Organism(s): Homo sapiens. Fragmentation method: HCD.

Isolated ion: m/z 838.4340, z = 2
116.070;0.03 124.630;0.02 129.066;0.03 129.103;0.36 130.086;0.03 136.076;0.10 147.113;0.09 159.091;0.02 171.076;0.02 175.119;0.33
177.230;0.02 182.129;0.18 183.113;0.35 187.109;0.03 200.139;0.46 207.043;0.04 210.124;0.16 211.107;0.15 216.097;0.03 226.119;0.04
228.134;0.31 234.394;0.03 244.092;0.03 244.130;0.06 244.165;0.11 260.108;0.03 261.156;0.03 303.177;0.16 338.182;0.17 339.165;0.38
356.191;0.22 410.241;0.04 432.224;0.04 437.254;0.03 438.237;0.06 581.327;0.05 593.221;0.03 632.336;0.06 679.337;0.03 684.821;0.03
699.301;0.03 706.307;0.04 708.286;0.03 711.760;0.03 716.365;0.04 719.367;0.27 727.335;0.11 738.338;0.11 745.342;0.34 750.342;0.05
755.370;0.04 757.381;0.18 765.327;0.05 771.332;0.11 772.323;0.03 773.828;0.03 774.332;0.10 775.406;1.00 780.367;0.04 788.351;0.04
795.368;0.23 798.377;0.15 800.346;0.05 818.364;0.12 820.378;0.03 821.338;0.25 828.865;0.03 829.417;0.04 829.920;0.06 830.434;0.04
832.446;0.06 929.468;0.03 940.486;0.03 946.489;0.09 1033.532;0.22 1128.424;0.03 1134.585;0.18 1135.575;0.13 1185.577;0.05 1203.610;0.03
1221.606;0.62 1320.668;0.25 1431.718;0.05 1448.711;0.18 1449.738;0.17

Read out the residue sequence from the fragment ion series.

From precursor m/z 838.4340 and charge 2+, the neutral mass comes to 1674.853 Da.

y series, reading in from the C-terminus, initial value water plus a proton (19.018):
y1 175.119: +156.101 = R
y? 303.177: +128.058 = possibly Q, or A + G
y? 432.224: +129.047 = E
y? 632.336: +200.112 = possibly L/I + S, or T + V
y? 719.367: +87.031 = S
y? 832.446: +113.079 = L/I
y? 946.489: +114.043 = N
y? 1033.532: +87.043 = S
y? 1134.585: +101.053 = T
y? 1221.606: +87.021 = S
y? 1320.668: +99.062 = V
y? 1448.711: +128.043 = Q
MH+ exceeds the last y ion by 227.15, corresponding to possibly A + R, or K + V

b ladder as read from the N-terminus, with a proton (1.007) as the base:
b2 228.134: +227.127 = possibly A + R, or L/I + N, or Q + V
b3 356.191: +128.057 = Q

Combined: (227.127 Da)QVSTSNLS(200.112 Da)E(128.058 Da)R. These steps give only the mass of each gap. L = Leu or Ile.

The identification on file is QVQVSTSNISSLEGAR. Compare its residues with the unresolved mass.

QV accounts for the 227.127 gap (calc. 227.127).
SL accounts for the 200.112 gap (calc. 200.116).
GA accounts for the 128.058 gap (calc. 128.059).
Total: 1674.854 Da calculated, 1674.853 Da from the precursor.

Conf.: very strong
What each peak is: y1 175.12; y3 303.18; y4 432.22; y6 632.34; y7 719.37; y8 832.45; y9 946.49; y10 1033.53; y11 1134.59; y12 1221.61; y13 1320.67; y14 1448.71; b2 228.13; b3 356.19; y9-NH3 929.47; y12-H2O 1203.61; y14-NH3 1431.72; y14-NH3^2 716.37; b2-H2O 210.12; b2-NH3 211.11; b3-H2O 338.18; b3-NH3 339.17; b4-H2O 437.25; b4-NH3 438.24; b9-NH3 940.49; a2 200.14; prec-H2O^2 829.42; prec-NH3^2 829.92; internal-GA 129.07; internal-VS 187.11